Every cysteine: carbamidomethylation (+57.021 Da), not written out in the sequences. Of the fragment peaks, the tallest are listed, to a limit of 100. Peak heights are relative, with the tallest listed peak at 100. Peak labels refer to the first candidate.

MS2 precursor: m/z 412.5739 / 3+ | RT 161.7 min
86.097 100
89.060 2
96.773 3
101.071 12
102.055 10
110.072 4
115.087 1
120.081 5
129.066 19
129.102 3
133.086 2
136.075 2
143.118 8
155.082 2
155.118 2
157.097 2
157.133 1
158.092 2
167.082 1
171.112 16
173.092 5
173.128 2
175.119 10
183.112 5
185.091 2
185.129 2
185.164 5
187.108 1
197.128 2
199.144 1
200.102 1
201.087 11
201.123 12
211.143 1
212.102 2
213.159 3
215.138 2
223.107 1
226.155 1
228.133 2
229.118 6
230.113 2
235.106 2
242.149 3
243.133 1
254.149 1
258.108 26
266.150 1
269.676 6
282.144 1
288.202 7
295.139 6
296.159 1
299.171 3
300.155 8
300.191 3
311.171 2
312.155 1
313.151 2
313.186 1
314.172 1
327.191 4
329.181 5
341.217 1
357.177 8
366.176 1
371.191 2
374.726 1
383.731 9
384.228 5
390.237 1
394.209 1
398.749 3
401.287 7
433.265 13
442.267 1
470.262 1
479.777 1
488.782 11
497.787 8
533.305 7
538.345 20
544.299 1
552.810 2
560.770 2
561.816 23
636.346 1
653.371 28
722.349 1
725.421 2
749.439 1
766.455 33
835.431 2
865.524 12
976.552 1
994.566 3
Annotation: y1 = 175.119, y2 = 288.202, y3 = 401.287, y4 = 538.345, y4^2 = 269.676, y5 = 653.371, y5^2 = 327.191, y6 = 766.455, y6^2 = 383.731, y7 = 865.524, y7^2 = 433.265, y8 = 994.566, y8^2 = 497.787, y9^2 = 533.305, y10^2 = 561.816, b2 = 171.112, b3 = 242.149, b4 = 371.191, b5 = 470.262, b8 = 835.431, y1-17 = 158.092, y5-17 = 636.346, y6-18^2 = 374.726, y8-18 = 976.552, y8-18^2 = 488.782, y10-18^2 = 552.810, a2 = 143.118, a5 = 442.267, internal GA-28 = 101.071, internal GA = 129.066, internal AE-28 = 173.092, internal VI-28 = 185.164, internal AE = 201.087, internal EV-28 = 201.123, internal VI = 213.159, internal EV = 229.118, internal GAE = 258.108, internal AEV-18 = 282.144, internal AEV = 300.155, internal GAEV = 357.177, internal IDH = 366.176, Imm-L/I = 86.097, Imm-E = 102.055, Imm-H = 110.072
Proposed sequence: LGAEVIDHLLR (prob. 0.99)
Modifications: none; Formula: C55H94N16O16; Theoretical neutral mass: 1234.7034 Da; Bonds covered: 10 of 10; Order taken from the database: none

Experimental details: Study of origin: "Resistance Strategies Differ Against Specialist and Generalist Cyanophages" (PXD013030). The enzyme used for digestion was trypsin. Fragmentation by HCD; spectra measured on Q Exactive.